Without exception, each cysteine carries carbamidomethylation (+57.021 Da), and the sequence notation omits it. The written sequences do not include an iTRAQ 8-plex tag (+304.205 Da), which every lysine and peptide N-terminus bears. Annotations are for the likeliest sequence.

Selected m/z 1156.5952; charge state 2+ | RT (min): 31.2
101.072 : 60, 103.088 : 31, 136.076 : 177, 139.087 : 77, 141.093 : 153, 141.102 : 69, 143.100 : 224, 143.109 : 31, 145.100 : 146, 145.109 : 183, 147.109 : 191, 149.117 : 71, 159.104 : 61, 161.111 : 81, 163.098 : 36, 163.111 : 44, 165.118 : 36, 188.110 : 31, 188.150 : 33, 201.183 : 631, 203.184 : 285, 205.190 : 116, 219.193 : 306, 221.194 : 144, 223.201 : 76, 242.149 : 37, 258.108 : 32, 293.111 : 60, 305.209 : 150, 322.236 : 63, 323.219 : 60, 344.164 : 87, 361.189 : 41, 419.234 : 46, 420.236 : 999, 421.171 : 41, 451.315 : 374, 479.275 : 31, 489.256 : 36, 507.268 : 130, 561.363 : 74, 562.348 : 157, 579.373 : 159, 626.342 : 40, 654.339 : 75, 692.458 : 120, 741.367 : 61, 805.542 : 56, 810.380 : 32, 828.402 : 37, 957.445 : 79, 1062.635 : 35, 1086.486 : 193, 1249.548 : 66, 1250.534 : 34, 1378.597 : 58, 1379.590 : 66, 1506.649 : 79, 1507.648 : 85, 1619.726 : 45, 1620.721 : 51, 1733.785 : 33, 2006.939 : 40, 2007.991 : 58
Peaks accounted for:
451.315	y1+ +K
579.373	y2+ +Q
692.458	y3+ +I
805.542	y4+ +L
1062.635	y6+ +EQ
420.236	b1+ +N[+0.9840]
507.268	b2+ +S
654.339	b3+ +F
741.367	b4+ +S
828.402	b5+ +S
957.445	b6+ +E
1086.486	b7+ +E
1249.548	b8+ +Y
1378.597	b9+ +E
1506.649	b10+ +Q
1619.726	b11+ +L
561.363	y2-H2O+
562.348	y2-NH3+
489.256	b2-H2O+
810.380	b5-H2O+
479.275	a2+
626.342	a3+
242.149	int(QL)
258.108	int(EQ)
293.111	int(EY)
421.171	int(YEQ)
101.072	immonium Q
136.076	immonium Y
305.209	intact tag
1379.590	b9+ isotope
1507.648	b10+ isotope
1620.721	b11+ isotope
Peptide call: N[+0.9840]SFSSEEYEQLIQK via the M+1 peak
Certainty: 0.90
Not ruled out: none close
PTMs: deamidation on N1 | Monoisotopic mass: 2310.1841 Da | Backbone bonds with an ion: 13 of 13 | Organism: Microcystis aeruginosa | Observed mass: 2311.176 Da (M+1 peak)

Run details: Species: Microcystis aeruginosa. The study asks how phosphorus limitation changes the proteome of the bloom-forming cyanobacterium Microcystis aeruginosa FACHB-905 and its microcystin production. Cultures were grown for 7 days at 5.4, 0.054 or 0 mg/L phosphorus, and biological replicates were combined in one 8-plex iTRAQ experiment. The runs are the 15 SCX fractions of that single labelled mixture. Protein cleavage by trypsin. MS instrument: Q Exactive HF | fragmentation: HCD.